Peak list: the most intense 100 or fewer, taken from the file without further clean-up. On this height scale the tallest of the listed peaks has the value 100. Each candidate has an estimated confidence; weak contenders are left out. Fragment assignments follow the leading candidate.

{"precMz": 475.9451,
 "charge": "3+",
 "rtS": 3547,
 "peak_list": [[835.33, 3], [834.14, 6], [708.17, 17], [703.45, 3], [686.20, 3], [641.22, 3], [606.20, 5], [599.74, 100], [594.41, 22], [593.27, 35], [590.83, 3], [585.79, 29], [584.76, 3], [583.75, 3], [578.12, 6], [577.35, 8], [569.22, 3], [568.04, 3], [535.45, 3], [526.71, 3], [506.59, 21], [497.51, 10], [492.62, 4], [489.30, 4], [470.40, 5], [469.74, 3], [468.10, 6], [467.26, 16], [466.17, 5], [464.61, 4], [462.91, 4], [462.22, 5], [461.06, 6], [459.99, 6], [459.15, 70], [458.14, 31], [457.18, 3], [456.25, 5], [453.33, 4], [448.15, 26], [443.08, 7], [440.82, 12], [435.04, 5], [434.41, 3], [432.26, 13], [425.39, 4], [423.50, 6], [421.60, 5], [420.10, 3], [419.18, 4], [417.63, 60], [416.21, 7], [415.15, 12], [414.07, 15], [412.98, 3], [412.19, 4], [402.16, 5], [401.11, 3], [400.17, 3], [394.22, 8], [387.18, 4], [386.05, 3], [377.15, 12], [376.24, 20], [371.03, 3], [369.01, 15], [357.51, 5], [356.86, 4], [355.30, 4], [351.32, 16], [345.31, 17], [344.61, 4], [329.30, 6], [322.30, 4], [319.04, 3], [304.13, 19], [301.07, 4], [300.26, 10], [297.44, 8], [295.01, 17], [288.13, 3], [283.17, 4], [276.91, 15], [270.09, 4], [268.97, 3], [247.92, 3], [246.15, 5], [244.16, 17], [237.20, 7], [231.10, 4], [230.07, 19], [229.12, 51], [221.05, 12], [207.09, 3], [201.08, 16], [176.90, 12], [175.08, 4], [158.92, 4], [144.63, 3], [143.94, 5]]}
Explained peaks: y2 (229.12); y6++ (369.01); b5++ (394.22); y7++ (417.63); b2 (456.25); b7-H2O++ (497.51); b7++ (506.59); b3 (593.27); b8++ (599.74)
Assignment: (tmt)-LLHPPSHWPL
Estimated confidence: 0.90
Other contenders: none found
Calculated monoisotopic mass: 1424.8131 Da
Mass error: +0.2 ppm
Intensity explained: 29%
Cleavages seen: 6 of 9
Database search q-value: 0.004
Protein match: Catenin beta-1 (CTNNB1, P35222)
Protein positions: 497-506
Protein's organism: Homo sapiens
Precursor neutral mass: 1424.813 Da
Residues the ladder does not order: L1-L2, S6-H7, P9-L10

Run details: The sample was obtained from Homo sapiens. The sample: material: cells (streptavidin-enriched proximity-labeled proteins); genotype: doxycycline-inducible AT1R-APEX overexpression; extract: biotin-streptavidin enrichment; method: TMT multiplexed labeling, Orbitrap. Enzyme used for proteolysis: trypsin. Ion dissociation was performed by CID. Fragments were measured at unit resolution, so match them within 0.5 m/z.